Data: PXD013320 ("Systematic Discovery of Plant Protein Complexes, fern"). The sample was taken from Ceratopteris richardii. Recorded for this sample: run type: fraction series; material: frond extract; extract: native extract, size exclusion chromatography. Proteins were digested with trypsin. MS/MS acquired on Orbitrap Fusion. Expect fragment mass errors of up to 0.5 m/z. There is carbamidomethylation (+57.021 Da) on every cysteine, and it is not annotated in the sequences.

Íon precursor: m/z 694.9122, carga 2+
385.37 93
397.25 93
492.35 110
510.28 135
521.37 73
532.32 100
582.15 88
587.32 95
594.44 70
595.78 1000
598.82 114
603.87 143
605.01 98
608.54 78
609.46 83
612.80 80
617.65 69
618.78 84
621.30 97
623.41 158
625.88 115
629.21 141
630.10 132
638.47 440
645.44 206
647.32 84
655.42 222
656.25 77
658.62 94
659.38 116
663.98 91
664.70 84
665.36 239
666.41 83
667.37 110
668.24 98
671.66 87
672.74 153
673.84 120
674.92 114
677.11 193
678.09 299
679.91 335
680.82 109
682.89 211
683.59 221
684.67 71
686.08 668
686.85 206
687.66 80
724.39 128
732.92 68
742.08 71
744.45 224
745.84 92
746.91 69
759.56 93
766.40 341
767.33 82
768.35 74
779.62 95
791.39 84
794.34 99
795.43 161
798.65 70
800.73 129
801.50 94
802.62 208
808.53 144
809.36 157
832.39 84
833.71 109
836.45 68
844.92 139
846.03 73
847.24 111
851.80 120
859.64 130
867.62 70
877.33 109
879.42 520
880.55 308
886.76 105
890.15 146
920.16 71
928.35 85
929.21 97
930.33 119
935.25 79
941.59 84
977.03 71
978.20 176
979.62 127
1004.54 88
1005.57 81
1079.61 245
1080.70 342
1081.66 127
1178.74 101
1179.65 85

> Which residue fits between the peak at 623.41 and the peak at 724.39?
The difference is 100.98, which corresponds to threonine (T), residue mass 101.05.

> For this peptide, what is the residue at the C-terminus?
Residue: lysine (K).

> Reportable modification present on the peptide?
Modifications to report: none.

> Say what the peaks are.
665.36 y7, 766.40 y8 +T, 879.42 y9 +I, 1079.61 y11 +TV, 1178.74 y12 +V, 638.47 y13 2+ +P, 510.28 b5, 623.41 b6 +I, 724.39 b7 +T, 647.32 y7-H2O, 492.35 b5-H2O, 1080.70 b11-H2O, 686.08 prec-H2O 2+, 666.41 y7 isotope, 767.33 y8 isotope, 880.55 y9 isotope, 1081.66 b11-H2O isotope, 1179.65 y12 isotope

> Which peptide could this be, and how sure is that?
IPVTVITGFLGSGK
ID confidence: 99%
Close rivals: -

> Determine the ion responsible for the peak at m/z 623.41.
The signal at m/z 623.41 is annotated b6: the first 6 residues (IPVTVI), charge 1+.

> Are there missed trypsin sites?
No site was missed.